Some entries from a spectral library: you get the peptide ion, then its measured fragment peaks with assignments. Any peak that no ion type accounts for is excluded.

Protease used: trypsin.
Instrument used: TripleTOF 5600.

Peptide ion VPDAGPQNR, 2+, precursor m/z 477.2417
185.092 8 internal PD-CO
213.085 14 internal PD
284.126 16 internal PDA
312.159 14 b3
383.193 16 b4
427.716 47 y8 2+
514.267 22 y4
537.262 5 b6
571.294 44 y5
625.300 9 y6-NH3
642.333 75 y6
757.357 100 y7
854.412 16 y8
How sure: 99%